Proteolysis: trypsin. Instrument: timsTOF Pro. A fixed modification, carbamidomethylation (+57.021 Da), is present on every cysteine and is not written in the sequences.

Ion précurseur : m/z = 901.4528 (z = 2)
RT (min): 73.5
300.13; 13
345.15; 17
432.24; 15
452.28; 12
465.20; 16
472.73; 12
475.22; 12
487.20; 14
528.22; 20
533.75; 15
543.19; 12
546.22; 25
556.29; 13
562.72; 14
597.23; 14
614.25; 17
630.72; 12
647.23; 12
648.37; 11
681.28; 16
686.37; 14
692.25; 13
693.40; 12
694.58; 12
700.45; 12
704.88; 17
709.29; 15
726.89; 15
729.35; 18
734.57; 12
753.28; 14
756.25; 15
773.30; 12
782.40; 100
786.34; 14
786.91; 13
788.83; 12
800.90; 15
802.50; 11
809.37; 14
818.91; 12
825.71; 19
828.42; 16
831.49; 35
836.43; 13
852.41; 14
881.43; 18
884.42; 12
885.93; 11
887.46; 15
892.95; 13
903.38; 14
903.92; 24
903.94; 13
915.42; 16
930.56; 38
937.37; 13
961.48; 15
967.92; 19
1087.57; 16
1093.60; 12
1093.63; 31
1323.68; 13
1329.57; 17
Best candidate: MVNSNYYVMDLVLIK, fairly confident
Matched intensity: 19%
Bonds covered: 6 of 14
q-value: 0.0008
Specificity: one end was not made by the enzyme
Order not fixed by the main ion series: M1-N3, S4-N5, D10-K15
Fragment matches:
| m/z | ion |
|---|---|
| 345.15 | b3 |
| 528.22 | b5-H2O |
| 546.22 | b5 |
| 700.45 | y6 |
| 709.29 | b6 |
| 831.49 | y7 |
| 892.95 | p-NH3^2+ |
| 930.56 | y8 |
| 1093.63 | y9 |